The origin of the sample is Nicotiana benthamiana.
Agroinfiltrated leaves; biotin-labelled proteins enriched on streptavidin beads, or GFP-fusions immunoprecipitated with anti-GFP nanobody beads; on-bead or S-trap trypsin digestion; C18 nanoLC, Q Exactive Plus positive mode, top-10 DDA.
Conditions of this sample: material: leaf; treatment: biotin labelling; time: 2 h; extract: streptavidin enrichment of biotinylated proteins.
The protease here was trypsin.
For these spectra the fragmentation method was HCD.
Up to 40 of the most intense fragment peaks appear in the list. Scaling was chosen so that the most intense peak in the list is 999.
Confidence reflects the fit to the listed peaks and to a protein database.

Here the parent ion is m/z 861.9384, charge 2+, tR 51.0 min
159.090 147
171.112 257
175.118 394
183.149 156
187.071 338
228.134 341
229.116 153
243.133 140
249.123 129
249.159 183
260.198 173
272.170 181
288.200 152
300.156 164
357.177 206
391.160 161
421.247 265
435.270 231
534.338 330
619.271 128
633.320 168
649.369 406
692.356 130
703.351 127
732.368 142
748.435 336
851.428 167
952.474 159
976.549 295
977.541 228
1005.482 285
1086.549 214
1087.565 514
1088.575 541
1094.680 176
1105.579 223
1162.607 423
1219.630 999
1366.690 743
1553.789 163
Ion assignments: 175.118 is y(1), 288.200 is y(2), 435.270 is y(3), 534.338 is y(4), 649.369 is y(5), 748.435 is y(6), 976.549 is y(8), 1105.579 is y(9), 1162.607 is y(10), 1219.630 is y(11), 1366.690 is y(12), 171.112 is b(2), 228.134 is b(3), 357.177 is b(4), 1087.565 is y(9)-H2O, 187.071 is internal GE, 229.116 is internal DL, 300.156 is internal IGE, 391.160 is internal GEFG, 1088.575 is y(9)-H2O+i
Rank 1: GIGEFGGEDLVDVFLR - 99%
Modified residues: none
Theoretical neutral mass: 1721.8625 Da
Error: -0.1 ppm
Matched intensity: 68%
Neutral mass: 1721.862 Da